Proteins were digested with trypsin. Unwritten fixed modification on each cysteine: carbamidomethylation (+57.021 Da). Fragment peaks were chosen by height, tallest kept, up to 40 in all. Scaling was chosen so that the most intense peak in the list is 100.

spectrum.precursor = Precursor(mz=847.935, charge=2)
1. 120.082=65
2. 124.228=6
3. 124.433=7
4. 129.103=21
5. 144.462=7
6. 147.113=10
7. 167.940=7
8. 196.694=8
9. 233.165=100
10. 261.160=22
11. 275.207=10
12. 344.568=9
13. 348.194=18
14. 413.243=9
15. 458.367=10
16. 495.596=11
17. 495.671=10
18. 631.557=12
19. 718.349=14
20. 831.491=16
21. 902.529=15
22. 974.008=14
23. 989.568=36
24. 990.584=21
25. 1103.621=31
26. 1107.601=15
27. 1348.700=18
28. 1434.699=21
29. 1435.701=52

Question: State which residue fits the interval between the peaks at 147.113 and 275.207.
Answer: The two peaks differ by 128.094; this matches lysine (K), residue mass 128.095.

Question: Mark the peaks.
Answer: y1 147.113, y2 275.207, y7 831.491, y8 902.529, y9 989.568, y10 1103.621, y13 1434.699, b2 261.160, b3 348.194, y1-H2O 129.103, a2 233.165, imm F 120.082

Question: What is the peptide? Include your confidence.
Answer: FLSDENSAINDTLKK
Estimated confidence: 0.99
Alternatives: nothing close